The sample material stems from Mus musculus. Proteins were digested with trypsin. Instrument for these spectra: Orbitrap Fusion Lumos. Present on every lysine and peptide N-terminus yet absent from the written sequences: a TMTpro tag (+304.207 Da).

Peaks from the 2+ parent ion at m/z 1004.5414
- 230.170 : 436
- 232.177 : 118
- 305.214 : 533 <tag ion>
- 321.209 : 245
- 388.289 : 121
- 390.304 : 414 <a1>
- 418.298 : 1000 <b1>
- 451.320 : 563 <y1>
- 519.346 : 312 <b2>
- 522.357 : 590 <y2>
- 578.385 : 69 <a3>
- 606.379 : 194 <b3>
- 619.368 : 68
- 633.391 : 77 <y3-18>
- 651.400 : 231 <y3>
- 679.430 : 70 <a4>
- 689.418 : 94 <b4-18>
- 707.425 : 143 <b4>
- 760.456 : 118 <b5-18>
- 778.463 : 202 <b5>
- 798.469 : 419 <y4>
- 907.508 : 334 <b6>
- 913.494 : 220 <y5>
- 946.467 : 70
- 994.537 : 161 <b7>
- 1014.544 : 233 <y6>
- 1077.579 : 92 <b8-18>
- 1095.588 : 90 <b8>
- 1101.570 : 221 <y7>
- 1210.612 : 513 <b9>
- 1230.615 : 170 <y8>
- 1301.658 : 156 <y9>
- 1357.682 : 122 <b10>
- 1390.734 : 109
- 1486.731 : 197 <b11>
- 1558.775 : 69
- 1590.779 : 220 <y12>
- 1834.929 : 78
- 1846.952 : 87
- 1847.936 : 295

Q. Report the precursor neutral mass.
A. 2007.068 Da, where the mass equals 2 times (m/z − 1.00728).

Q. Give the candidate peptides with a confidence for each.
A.
  ITSTAESTDFEAK (99%)

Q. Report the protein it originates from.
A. Solute carrier organic anion transporter family member 4C1 (Slco4c1, Q8BGD4), residues 552 to 564.

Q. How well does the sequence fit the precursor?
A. m/z calculated: 1004.5401. Resulting error: +1.2 ppm.

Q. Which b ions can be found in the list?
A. b1, b2, b3, b4, b5, b6, b7, b8, b9, b10 and b11.